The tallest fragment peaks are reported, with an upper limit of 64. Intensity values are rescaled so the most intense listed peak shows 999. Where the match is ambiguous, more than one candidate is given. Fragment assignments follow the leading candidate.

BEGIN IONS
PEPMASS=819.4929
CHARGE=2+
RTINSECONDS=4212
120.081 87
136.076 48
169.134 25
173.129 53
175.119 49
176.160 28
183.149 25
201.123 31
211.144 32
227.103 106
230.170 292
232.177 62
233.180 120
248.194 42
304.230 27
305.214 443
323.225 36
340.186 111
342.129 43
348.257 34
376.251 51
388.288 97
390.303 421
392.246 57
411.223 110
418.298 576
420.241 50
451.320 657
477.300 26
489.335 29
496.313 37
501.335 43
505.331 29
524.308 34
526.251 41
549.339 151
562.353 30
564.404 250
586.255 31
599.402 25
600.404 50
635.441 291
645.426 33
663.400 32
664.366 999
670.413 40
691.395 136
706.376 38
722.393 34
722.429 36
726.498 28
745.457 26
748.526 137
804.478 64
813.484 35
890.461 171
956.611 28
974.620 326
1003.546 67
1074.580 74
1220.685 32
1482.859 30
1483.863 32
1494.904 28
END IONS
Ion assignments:
y_1 +K[TMTpro]: 451.32
y_2 +L: 564.40
y_3 +A: 635.44
y_4 +I: 748.53
y_6 +PE: 974.62
y_8 +MD: 1220.69
b_1 +[TMTpro]-I: 418.30
b_2 +M: 549.34
b_3 +D: 664.37
b_5 +PE: 890.46
b_6 +I: 1003.55
b_7 +A: 1074.58
y_6-H2O: 956.61
a_1: 390.30
int PE: 227.10
int PEI: 340.19
int DPE: 342.13
int PEIA: 411.22
int PEIAL: 524.31
whole tag: 305.21
Assignment: [TMTpro]-IMDPEIALK[TMTpro]
Confidence: 0.99
Not ruled out: none close
Modifications: a TMTpro tag on the N-terminus and a TMTpro tag on K9
Elemental formula: C62[13C]14H130N12[15N]4O20S
Calculated mass: 1636.9719 Da
Share of listed intensity explained: 70%
Cleavages seen: 7 of 8
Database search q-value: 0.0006
Taxon: Rattus norvegicus
Measured neutral mass: 1636.971 Da
Order taken from the database: P4-E5

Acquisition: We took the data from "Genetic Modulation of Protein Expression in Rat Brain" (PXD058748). Sample: Rattus norvegicus. Recorded for this sample: material: whole brain. The digest was prepared with trypsin. Fragmentation: HCD; instrument: Orbitrap Fusion.